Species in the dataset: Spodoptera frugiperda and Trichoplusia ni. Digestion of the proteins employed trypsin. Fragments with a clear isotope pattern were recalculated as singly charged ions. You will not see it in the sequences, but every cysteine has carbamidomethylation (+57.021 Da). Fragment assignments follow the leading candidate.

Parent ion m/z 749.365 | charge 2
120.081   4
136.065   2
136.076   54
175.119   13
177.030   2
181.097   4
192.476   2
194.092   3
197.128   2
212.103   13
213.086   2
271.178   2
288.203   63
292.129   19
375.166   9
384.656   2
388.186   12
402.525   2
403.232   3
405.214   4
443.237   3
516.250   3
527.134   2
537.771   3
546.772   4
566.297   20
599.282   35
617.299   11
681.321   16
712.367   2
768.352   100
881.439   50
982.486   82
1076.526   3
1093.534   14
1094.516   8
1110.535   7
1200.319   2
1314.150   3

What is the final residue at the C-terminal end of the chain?
Arginine, R.

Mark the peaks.
175.119  y1
288.203  y2
403.232  y3
566.297  y4
681.321  y5
768.352  y6
881.439  y7
982.486  y8
1110.535  y9
388.186  b3
516.250  b4
617.299  b5
271.178  y2-NH3
1093.534  y9-NH3
546.772  y9-H2O++
599.282  b5-H2O
712.367  b6-H2O
197.128  a2
292.129  YQ internal
405.214  LYQ internal
136.076  Imm-Y

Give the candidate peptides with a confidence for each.
[Gln->pyro-Glu]-QLYQTLSDYDIR (0.99)

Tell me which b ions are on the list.
b3, b4 and b5.

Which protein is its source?
Casein kinase II subunit alpha (O76484, Spodoptera frugiperda), residues 123 to 134 (not unique: other genes encoding it, 2).